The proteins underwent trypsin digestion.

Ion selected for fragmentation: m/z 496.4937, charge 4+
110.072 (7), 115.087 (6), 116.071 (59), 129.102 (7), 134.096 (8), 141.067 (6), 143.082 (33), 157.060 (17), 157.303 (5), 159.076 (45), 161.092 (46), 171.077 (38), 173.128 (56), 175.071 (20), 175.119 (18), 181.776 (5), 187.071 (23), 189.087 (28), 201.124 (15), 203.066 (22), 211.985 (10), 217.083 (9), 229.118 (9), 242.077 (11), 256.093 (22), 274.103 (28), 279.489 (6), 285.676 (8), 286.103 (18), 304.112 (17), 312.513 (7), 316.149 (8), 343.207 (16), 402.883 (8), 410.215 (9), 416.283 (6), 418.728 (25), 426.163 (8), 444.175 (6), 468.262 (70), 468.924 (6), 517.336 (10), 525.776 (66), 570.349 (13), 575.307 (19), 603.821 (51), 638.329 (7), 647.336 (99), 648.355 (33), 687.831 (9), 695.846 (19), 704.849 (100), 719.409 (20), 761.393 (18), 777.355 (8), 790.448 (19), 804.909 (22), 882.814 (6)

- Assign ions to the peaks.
  175.119 [y1 +R], 343.207 [y3 +PA], 570.349 [y5 +AR], 285.676 [y5++], 418.728 [y7++ +HE], 279.489 [y7+++], 468.262 [y8++ +V], 312.513 [y8+++], 525.776 [y9++ +D], 575.307 [y10++ +V], 603.821 [y11++ +G], 402.883 [y11+++], 647.336 [y12++ +S], 704.849 [y13++ +D], 761.393 [y14++ +L], 804.909 [y15++ +S], 189.087 [b2 +ST], 304.112 [b3 +D], 410.215 [y7-NH3++], 638.329 [y12-H2O++], 695.846 [y13-H2O++], 171.077 [b2-H2O], 286.103 [b3-H2O], 444.175 [b5-H2O], 161.092 [a2], 141.067 [internal AS-H2O], 159.076 [internal AS], 173.128 [internal SL-CO], 175.071 [internal DS-CO], 187.071 [internal DA], 201.124 [internal SL], 203.066 [internal DS], 217.083 [internal TD], 229.118 [internal LD], 256.093 [internal DAS-H2O], 274.103 [internal DAS], 316.149 [internal SLD], 110.072 [immonium H]

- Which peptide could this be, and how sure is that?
  STDASLDSGVDVHEARPAR
Chance of being right: 99%

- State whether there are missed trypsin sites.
  No, none.

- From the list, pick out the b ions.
  b2 and b3.

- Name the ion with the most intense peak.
  The ion y13++ gives the peak at m/z 704.849; it corresponds to the last 13 residues (DSGVDVHEARPAR), charge 2+.

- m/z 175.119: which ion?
  m/z: 175.119 | Ion: y1 | Description: the last residue (R), charge 1+